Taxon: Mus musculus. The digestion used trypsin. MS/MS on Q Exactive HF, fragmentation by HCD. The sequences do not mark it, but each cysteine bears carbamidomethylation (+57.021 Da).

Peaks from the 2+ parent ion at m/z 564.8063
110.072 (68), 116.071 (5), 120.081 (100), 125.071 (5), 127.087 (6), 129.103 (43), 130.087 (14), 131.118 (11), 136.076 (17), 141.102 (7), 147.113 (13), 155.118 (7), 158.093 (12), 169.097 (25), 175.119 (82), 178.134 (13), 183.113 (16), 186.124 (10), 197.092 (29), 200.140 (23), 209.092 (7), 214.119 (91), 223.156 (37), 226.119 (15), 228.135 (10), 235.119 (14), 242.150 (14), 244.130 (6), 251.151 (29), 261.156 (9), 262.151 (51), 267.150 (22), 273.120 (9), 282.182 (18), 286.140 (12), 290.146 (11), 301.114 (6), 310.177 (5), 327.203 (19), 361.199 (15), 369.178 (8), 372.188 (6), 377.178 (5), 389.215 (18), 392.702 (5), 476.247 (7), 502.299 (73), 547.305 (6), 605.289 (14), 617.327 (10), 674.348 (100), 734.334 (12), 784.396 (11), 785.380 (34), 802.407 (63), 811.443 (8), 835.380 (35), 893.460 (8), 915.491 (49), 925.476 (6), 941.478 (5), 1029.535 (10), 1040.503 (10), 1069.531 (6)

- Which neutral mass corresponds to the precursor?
  1127.598 Da, from (m/z − 1.00728) × 2.

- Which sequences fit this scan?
  VNLQGDIVDR
How sure: 99%

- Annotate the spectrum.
  158.093 y1-NH3, 175.119 y1, 186.124 a2, 197.092 b2-NH3, 200.140 int. NL-CO, 214.119 b2, 228.135 int. NL, 242.150 int. LQ, 273.120 y2-NH3, 286.140 int. GDI, 290.146 y2, 301.114 int. QGD, 310.177 b3-NH3, 327.203 b3, 372.188 y3-NH3, 389.215 y3, 392.702 y7-H2O++, 502.299 y4, 617.327 y5, 674.348 y6, 784.396 y7-H2O, 785.380 y7-NH3, 802.407 y7, 915.491 y8, 1029.535 y9
Probable co-eluting peptide: FFTEEVDSR/2 at m/z 565.27, with 262.151 y2, 377.178 y3, 476.247 y4, 605.289 y5, 734.334 y6, 835.380 y7